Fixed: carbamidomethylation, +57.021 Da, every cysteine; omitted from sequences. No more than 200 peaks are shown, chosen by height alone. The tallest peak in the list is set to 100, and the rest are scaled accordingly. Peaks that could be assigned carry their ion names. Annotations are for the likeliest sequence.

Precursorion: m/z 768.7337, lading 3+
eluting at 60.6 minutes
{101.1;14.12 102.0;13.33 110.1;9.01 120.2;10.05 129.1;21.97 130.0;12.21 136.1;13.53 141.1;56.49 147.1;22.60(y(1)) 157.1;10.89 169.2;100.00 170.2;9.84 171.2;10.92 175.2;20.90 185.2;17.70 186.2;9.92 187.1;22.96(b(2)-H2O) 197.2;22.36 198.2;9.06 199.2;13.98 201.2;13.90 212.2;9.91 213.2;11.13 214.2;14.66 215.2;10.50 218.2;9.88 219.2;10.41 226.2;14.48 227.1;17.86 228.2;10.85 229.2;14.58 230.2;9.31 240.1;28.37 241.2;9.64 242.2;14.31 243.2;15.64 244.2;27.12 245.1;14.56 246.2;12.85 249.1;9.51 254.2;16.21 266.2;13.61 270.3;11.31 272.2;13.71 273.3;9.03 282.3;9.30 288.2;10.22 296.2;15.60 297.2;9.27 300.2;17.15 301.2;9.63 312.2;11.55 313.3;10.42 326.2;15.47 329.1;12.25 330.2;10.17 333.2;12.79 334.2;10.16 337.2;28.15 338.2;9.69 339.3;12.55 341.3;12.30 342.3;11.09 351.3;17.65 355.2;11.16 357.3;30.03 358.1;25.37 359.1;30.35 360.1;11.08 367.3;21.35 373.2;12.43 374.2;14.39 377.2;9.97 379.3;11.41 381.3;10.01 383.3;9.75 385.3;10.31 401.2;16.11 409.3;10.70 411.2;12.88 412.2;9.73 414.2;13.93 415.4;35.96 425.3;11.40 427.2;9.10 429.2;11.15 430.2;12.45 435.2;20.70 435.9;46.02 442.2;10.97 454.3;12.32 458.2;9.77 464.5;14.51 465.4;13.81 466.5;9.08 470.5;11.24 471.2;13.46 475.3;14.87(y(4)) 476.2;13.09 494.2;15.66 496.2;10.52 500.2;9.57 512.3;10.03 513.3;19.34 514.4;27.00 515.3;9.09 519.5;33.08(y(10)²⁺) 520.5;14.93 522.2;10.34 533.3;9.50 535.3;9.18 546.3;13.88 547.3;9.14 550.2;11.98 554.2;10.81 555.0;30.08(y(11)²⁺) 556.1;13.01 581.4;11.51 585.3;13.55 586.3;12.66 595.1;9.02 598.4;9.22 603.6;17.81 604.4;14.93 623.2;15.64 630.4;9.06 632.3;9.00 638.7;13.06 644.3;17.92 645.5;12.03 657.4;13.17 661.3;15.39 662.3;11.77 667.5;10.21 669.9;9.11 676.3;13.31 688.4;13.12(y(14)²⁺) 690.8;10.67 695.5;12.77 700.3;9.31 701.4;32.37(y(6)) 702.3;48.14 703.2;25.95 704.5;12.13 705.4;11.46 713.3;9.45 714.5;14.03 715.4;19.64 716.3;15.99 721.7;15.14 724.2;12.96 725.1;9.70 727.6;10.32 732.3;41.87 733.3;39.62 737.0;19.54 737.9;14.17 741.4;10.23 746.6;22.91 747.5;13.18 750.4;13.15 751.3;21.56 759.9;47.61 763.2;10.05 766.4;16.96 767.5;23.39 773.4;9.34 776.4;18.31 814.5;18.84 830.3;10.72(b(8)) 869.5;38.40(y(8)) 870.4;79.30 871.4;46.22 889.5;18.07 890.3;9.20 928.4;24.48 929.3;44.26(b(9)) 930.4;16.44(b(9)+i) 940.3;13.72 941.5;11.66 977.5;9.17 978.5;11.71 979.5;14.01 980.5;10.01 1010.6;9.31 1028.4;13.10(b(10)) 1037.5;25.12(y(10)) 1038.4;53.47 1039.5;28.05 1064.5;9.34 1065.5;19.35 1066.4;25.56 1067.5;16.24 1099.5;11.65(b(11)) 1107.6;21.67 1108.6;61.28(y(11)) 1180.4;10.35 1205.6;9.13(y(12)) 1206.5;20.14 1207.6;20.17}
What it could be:
1) FGQ[Deamidated]QEAAPVVAPAPAPAPEVQTK | 45%
2) FGQQ[Deamidated]EAAPVVAPAPAPAPEVQTK | 40%
Too few site-determining ions to place the modification firmly.
Observed mass: 2303.179 Da

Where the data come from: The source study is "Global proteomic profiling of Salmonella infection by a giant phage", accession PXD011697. This sample is of Salmonella phage SPN3US origin. Sample conditions: material: cells; medium: M9CA medium with glucose. Digestion enzyme: trypsin. The peptides were measured on Orbitrap Fusion Lumos. Low-resolution MS/MS; allow 0.5 m/z on fragment masses.